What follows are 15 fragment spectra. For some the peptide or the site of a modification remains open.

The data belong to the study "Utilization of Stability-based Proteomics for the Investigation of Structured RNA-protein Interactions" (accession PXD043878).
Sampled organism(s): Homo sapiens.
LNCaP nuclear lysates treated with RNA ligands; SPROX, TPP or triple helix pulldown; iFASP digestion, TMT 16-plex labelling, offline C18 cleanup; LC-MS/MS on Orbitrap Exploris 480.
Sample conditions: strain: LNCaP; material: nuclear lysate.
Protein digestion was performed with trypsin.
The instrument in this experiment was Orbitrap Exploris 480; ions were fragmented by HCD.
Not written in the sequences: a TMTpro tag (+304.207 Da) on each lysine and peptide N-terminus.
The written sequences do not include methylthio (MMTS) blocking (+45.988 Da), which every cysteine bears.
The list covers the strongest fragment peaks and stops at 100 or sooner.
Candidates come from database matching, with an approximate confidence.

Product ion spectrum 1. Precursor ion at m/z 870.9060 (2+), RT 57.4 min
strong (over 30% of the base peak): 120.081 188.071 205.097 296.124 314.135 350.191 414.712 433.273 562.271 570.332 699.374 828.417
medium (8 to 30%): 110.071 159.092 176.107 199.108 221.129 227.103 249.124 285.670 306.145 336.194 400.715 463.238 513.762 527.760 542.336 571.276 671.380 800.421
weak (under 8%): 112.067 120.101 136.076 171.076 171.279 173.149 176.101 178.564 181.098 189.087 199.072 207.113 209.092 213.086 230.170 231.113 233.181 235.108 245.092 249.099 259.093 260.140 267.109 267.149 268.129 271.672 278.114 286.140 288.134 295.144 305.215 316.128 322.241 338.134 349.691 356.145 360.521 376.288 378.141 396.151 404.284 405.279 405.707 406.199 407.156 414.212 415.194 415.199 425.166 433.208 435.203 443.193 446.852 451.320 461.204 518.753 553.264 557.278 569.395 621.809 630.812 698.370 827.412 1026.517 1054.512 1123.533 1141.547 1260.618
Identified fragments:
ion	m/z
Imm-H	110.071
Imm-F	120.081
Imm-W	159.092
int EP-CO	199.108
y1	205.097
int SF-CO	207.113
int EP-H2O	209.092
int FT-CO	221.129
int EP	227.103
int FT-H2O	231.113
int SF	235.108
int HE-H2O	249.099
int FT	249.124
int EE	259.093
int HE	267.109
int FF-CO	267.149
y2-H2O	288.134
int FF	295.144
int PES-H2O	296.124
intact tag	305.215
y2	306.145
int PES	314.135
int EEP-H2O	338.134
int EEP	356.145
int HEE-H2O	378.141
int HEE	396.151
a1	405.279
b1	433.273
y3-H2O	435.203
int PESF	461.204
b5++	463.238
b6-H2O++	518.753
b6++	527.760
a2	542.336
b7-H2O++	562.271
b2	570.332
b7++	571.276
a3	671.380
b3	699.374
a4	800.421
b4	828.417
a6	1026.517
b6	1054.512
b7-H2O	1123.533
b7	1141.547
Putative peptide: QHEEPESFFTW
Confidence: 99%
Error: -8.1 ppm
Backbone bonds with an ion: 9 of 10
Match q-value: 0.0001
Neutral mass: 1739.797 Da

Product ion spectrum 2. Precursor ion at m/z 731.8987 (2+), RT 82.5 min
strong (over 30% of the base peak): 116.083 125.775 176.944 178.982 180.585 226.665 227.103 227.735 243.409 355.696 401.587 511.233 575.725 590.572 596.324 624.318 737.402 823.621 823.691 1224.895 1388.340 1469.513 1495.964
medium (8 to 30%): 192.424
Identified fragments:
ion	m/z
b2	511.233
a3	596.324
b3	624.318
b4	737.402
Putative peptide: CGLLPISPEAL
Confidence: 30%
Neutral mass: 1461.783 Da

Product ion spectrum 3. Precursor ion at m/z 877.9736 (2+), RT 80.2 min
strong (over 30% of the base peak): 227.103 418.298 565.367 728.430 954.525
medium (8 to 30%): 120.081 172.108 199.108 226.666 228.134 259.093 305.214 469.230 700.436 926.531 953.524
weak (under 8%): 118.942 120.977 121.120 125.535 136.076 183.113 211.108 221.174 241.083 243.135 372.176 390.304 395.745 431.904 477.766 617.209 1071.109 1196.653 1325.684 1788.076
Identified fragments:
ion	m/z
Imm-F	120.081
Imm-Y	136.076
int PE-CO	199.108
int PE	227.103
int VQ	228.134
int EE-H2O	241.083
int EI	243.135
int EE	259.093
intact tag	305.214
int EIE	372.176
a1	390.304
b1	418.298
int PEIE	469.230
b2	565.367
a3	700.436
b3	728.430
a5	926.531
b5	954.525
b7	1196.653
b8	1325.684
Putative peptide: IFYPEIEEVQAL
Confidence: 99%
Error: -7.8 ppm
Backbone bonds with an ion: 6 of 11
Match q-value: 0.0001
Protein's organism: Homo sapiens
Neutral mass: 1753.933 Da

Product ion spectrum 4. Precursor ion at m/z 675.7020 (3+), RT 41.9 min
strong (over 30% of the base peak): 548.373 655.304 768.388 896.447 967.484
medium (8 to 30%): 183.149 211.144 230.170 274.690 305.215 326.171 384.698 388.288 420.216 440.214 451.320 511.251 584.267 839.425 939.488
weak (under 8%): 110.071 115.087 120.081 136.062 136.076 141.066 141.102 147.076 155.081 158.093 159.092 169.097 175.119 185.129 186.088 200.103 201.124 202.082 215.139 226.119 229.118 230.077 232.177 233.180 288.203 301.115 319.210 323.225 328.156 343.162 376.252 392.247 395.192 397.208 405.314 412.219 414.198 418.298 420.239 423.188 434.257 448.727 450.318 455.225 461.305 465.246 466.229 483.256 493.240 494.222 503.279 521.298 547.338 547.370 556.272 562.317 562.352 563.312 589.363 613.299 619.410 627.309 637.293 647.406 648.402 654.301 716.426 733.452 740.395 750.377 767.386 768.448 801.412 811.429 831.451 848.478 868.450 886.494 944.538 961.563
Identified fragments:
ion	m/z
int AGA	200.103
int GAP	226.119
y2++	274.690
int DNA	301.115
intact tag	305.215
int PLD	326.171
int LDN	343.162
int APLD	397.208
int LDNA	414.198
int PLDN	440.214
y1	451.320
int PLDNA	511.251
y7-NH3++	521.298
y2	548.373
y3	619.410
y4-NH3	716.426
y4	733.452
y5-NH3	831.451
y5	848.478
y6-NH3	944.538
y6	961.563
Putative peptide: CEALAGAPLDNAPK with an M+1 precursor
Confidence: 90%
Backbone bonds with an ion: 6 of 13
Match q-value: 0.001
Protein's organism: Homo sapiens
Neutral mass: 2024.084 Da (M+1 peak)

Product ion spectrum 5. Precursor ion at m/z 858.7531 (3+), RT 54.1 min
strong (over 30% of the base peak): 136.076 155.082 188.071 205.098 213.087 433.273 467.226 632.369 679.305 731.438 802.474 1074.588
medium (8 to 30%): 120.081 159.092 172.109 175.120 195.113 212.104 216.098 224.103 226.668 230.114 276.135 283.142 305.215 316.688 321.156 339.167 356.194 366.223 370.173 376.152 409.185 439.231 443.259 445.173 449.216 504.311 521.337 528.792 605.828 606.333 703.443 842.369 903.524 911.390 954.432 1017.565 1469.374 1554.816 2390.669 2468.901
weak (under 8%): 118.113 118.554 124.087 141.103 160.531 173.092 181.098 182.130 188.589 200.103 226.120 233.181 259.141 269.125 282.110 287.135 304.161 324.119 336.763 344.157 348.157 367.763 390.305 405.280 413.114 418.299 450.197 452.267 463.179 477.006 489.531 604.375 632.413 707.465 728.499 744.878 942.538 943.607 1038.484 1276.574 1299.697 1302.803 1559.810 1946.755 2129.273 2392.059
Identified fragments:
ion	m/z
Imm-Y	136.076
Imm-W	159.092
y1	205.098
int GGP	212.104
int TGG	216.098
int PGA	226.120
int ATG	230.114
int GGGP	269.125
y2	276.135
int GPGA	283.142
int ATGG	287.135
intact tag	305.215
int PPGS	339.167
int PGSQ	370.173
int PDY	376.152
a1	405.280
b1	433.273
int PDYS	463.179
int PPGSQ	467.226
b2	504.311
a3	604.375
b3	632.369
a4	703.443
b4	731.438
b5	802.474
b6	903.524
b7-H2O	942.538
b8	1017.565
b9	1074.588
b12	1299.697
Putative peptide: QAQVATGGGPGAPPGSQPDYSAAW
Confidence: 90%
Error: -3.7 ppm
Backbone bonds with an ion: 11 of 23
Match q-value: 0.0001
Protein's organism: Homo sapiens
Neutral mass: 2573.237 Da

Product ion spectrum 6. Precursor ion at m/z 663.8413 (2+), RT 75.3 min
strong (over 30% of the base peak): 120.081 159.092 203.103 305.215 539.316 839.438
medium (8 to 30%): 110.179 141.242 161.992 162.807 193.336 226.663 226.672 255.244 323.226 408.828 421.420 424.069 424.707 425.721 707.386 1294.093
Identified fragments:
ion	m/z
Imm-F	120.081
Imm-W	159.092
y2	203.103
intact tag	305.215
b2	539.316
b3-H2O	707.386
b4	839.438
Putative peptide: FSWNVWPS
Confidence: 50%
Neutral mass: 1325.668 Da

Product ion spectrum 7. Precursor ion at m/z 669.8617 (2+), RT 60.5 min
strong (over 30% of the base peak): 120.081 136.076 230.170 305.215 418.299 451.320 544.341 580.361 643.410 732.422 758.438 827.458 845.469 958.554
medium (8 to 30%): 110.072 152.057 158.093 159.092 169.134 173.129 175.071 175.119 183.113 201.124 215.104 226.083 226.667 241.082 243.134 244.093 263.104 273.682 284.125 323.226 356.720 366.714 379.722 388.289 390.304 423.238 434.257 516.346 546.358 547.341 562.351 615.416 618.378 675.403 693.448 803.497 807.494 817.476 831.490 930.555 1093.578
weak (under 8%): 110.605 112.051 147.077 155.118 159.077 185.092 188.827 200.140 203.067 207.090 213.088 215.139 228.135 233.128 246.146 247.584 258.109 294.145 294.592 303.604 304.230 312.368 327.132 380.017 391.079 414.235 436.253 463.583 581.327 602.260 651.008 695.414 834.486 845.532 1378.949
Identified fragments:
ion	m/z
Imm-F	120.081
y2-H2O	228.135
y2	246.146
intact tag	305.215
a1	390.304
b1	418.299
b2	546.358
b3	675.403
b4	732.422
a5	803.497
b5	831.490
b7	1093.578
Putative peptide: IQEGVFDIN
Confidence: 70%
Neutral mass: 1337.709 Da

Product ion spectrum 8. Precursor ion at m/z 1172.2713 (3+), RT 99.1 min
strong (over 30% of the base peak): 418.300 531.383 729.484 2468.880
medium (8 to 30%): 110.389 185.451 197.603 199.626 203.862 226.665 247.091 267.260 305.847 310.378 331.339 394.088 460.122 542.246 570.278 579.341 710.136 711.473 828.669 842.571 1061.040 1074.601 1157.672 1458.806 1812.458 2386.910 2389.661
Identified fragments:
ion	m/z
b1	418.300
b2	531.383
int PLESD	542.246
int PTLEE	570.278
b4-H2O	711.473
b4	729.484
b5	842.571
b8	1157.672
Putative peptide: IIPTLEEGLQLPSPTATSQLPLESDAVECL
Confidence: 60%
Neutral mass: 3513.792 Da

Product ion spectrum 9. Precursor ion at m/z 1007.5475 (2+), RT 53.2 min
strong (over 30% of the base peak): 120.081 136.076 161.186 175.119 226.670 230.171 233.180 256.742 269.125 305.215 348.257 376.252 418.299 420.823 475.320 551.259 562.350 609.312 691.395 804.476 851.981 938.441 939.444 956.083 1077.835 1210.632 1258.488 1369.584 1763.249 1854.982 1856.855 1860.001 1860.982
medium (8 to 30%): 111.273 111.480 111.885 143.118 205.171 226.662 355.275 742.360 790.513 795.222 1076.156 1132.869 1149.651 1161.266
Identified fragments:
ion	m/z
y1	175.119
int PGN	269.125
intact tag	305.215
a1	348.257
b1	376.252
b2	475.320
int PGNPNA	551.259
b3	562.350
b4	691.395
b5	804.476
y11	1210.632
Putative peptide: AVSELPGNPNAVWTVR
Confidence: 85%
Error: -8.1 ppm
Backbone bonds with an ion: 6 of 15
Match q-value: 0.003
Protein's organism: Homo sapiens
Neutral mass: 2013.080 Da

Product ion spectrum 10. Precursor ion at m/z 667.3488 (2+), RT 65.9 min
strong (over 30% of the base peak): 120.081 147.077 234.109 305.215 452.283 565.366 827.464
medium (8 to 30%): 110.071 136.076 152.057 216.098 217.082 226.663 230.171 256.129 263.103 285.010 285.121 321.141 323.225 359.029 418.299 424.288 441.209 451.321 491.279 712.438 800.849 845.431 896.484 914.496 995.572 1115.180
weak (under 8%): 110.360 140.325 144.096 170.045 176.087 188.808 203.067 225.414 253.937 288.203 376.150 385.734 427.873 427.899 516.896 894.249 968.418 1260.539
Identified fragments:
ion	m/z
Imm-F	120.081
y1	147.077
int DS	203.067
y2-H2O	216.098
y2-NH3	217.082
y2	234.109
int FD	263.103
intact tag	305.215
y3	321.141
a1	424.288
b1	452.283
b2	565.366
b3	712.438
b4	827.464
b5-H2O	896.484
b5	914.496
Putative peptide: FLFDSVSSQ
Confidence: 99%
Error: -4.2 ppm
Backbone bonds with an ion: 8 of 8
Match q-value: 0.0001
Protein's organism: Homo sapiens
Neutral mass: 1332.683 Da

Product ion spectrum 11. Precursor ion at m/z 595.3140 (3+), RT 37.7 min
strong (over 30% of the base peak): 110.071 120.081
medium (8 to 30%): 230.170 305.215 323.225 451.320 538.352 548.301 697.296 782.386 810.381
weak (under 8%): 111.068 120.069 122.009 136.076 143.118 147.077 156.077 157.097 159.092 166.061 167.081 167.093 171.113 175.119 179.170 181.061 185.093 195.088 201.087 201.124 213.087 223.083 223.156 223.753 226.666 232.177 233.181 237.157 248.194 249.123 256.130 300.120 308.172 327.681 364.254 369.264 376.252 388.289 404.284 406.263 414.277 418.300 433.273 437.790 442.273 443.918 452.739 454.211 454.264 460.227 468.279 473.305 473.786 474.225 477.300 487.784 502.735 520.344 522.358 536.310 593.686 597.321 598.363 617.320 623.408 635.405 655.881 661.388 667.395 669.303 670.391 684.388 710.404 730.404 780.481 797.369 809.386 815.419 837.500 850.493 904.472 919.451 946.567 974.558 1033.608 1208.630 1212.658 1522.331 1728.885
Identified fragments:
ion	m/z
Imm-H	110.071
int GI-CO	143.118
int HG-CO	167.093
int GI	171.113
int HG	195.088
intact tag	305.215
int LHG	308.172
b1	433.273
y1	451.320
b5++	474.225
y6++	487.784
b6++	502.735
y2-H2O	520.344
y2	538.352
b2	548.301
y3	667.395
a3	669.303
b3	697.296
y4	780.481
a4	782.386
b4	810.381
y5	837.500
y6	974.558
Putative peptide: QDCLHGIESK
Confidence: 99%
Error: -2.9 ppm
Backbone bonds with an ion: 9 of 9
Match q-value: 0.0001
Protein's organism: Homo sapiens
Neutral mass: 1782.920 Da

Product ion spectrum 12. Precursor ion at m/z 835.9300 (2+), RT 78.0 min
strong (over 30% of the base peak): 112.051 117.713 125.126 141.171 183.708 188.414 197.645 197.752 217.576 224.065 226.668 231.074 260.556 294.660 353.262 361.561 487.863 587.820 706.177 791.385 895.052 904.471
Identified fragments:
ion	m/z
b6	791.385
b7	904.471
Putative peptide: GAGGEDLIMLDIY
Confidence: 50%
Neutral mass: 1669.845 Da

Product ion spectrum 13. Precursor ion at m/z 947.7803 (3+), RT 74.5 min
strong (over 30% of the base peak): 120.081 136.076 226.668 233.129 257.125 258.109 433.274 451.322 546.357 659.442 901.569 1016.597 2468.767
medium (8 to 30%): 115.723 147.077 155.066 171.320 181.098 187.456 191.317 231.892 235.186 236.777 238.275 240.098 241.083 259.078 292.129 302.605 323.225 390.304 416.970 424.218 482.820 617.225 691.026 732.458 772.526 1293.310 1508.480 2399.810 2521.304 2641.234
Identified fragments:
ion	m/z
Imm-F	120.081
Imm-Y	136.076
y1	147.077
y2-H2O	257.125
y2-NH3	258.109
int YQ	292.129
b1	433.274
b2	546.357
b3	659.442
b4	772.526
b5	901.569
b6	1016.597
Putative peptide: QLIIEDPYYGNDSDFETVYQQ
Confidence: 90%
Error: -5.7 ppm
Backbone bonds with an ion: 7 of 20
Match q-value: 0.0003
Protein's organism: Homo sapiens
Neutral mass: 2840.319 Da

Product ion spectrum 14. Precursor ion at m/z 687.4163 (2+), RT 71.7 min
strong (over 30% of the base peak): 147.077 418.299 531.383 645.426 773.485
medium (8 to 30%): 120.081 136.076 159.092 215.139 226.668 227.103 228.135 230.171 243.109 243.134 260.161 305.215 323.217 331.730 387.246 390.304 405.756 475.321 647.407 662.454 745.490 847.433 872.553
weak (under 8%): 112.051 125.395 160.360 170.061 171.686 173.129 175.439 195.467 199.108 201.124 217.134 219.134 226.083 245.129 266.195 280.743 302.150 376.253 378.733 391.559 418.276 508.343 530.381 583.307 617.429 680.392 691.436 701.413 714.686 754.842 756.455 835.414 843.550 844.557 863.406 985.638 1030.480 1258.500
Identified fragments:
ion	m/z
y1	147.077
int IN	228.135
int NQ	243.109
y2-NH3	243.134
y2	260.161
intact tag	305.215
a1	390.304
b1	418.299
b2	531.383
a3	617.429
b3	645.426
a4	745.490
b4-NH3	756.455
b4	773.485
a5	844.557
b5	872.553
b6	985.638
Putative peptide: LINQVLELQ
Confidence: 99%
Error: -5.1 ppm
Backbone bonds with an ion: 8 of 8
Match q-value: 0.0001
Protein's organism: Homo sapiens
Neutral mass: 1372.818 Da

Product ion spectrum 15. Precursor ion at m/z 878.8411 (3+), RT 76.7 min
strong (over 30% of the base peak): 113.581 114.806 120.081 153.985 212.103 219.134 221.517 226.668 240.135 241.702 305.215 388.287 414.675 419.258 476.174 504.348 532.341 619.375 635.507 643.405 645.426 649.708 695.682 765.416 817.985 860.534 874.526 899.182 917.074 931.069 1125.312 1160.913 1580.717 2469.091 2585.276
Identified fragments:
ion	m/z
y2	219.134
intact tag	305.215
b1	419.258
a2	504.348
b2	532.341
int EGK	619.375
b3	645.426
b9++	817.985
b10++	874.526
b11++	931.069
Putative peptide: NIILEEGKEILVGDVGQTV
Confidence: 90%
Error: -4.6 ppm
Backbone bonds with an ion: 7 of 18
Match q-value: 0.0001
Protein's organism: Homo sapiens
Neutral mass: 2633.501 Da